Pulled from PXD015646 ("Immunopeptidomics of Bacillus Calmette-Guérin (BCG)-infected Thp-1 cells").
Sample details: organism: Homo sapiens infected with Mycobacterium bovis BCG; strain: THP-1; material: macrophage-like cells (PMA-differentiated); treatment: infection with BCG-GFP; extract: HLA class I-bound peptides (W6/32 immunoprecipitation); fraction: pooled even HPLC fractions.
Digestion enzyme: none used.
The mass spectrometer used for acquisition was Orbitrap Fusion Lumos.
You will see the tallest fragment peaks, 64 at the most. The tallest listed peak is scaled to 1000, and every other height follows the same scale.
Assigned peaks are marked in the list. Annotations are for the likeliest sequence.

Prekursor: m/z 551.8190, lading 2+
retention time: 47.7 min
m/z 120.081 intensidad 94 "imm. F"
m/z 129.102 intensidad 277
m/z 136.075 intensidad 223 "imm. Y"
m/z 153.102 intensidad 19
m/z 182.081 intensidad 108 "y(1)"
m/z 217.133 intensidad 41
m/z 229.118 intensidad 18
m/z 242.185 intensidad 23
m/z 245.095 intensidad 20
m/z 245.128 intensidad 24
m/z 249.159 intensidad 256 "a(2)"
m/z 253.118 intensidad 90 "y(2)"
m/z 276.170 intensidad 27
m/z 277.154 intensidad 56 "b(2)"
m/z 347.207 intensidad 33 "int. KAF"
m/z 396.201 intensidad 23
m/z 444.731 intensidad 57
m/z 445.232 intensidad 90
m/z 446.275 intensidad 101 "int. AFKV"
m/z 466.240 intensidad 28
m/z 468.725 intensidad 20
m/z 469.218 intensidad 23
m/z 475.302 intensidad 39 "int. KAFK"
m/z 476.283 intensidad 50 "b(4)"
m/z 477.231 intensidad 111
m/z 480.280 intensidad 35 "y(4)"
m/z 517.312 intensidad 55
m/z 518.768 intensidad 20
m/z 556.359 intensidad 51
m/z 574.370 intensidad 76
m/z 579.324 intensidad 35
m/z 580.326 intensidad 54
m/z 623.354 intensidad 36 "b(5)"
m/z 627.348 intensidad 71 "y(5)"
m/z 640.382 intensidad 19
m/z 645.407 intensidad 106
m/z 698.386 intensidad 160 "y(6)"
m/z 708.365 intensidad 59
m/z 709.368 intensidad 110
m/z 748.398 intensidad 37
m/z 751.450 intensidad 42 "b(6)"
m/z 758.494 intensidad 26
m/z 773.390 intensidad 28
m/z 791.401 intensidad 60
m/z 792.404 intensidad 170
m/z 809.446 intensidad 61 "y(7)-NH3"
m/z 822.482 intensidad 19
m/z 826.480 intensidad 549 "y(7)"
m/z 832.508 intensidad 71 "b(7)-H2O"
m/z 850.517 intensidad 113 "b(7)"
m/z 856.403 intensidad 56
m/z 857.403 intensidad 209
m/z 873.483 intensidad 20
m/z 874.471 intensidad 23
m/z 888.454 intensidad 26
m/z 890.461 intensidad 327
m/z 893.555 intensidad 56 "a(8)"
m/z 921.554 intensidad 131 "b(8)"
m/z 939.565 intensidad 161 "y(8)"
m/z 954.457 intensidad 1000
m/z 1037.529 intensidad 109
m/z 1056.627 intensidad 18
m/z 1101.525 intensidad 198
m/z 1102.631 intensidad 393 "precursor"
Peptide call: YLKAFKVAY
Chance of being right: 99%
PTMs: none | Formula: C56H83N11O12 | Calculated mass: 1101.6223 Da | Bonds covered: 8 of 8 | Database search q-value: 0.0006 | From protein: Lactadherin (MFGE8, Q08431) | Protein positions: 154-162 | Residues whose order the peaks leave open: none